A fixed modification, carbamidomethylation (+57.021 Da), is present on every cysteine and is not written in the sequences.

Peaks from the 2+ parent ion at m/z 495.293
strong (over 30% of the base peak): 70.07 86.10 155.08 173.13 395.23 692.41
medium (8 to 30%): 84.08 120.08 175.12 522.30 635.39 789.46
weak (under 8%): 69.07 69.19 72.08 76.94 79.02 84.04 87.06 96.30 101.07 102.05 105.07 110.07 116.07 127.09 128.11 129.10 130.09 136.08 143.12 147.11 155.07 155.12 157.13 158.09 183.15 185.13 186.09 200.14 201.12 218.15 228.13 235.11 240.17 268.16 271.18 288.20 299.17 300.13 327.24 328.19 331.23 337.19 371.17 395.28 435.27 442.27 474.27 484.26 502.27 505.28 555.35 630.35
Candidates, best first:
* SIPGISFIR	confident, 99%
Calculated mass: 988.5706 Da; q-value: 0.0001; From protein: Ferrochelatase (hemH, Q8XD39); Protein's organism: Escherichia coli; Order not fixed by the main ion series: S1-I2
Matched peaks: y_1 +R = 175.12 | y_2 +I = 288.20 | y_3 +F = 435.27 | y_4 +S = 522.30 | y_5 +I = 635.39 | y_6 +G = 692.41 | y_7 +P = 789.46 | y_7(2+) = 395.23 | b_2 +SI = 201.12 | y_1-NH3 = 158.09 | y_2-NH3 = 271.18 | y_4-NH3 = 505.28 | b_4-H2O = 337.19 | a_2 = 173.13 | internal PG-CO = 127.09 | internal PG = 155.08 | internal SF = 235.11 | internal IPG = 268.16 | internal PGISF = 502.27 | P immonium = 70.07 | L/I immonium = 86.10 | F immonium = 120.08
Probable co-eluting peptide: KVVDILALGQNIAK/3 at m/z 494.64, with y_1 = 147.11 | y_2 = 218.15 | b_3 = 327.24 | y_3 = 331.23 | b_4 = 442.27 | b_5 = 555.35 | y_6 = 630.35

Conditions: The sample was obtained from Escherichia coli. Proteolysis: trypsin. Acquisition details: instrument Q Exactive, fragmentation HCD.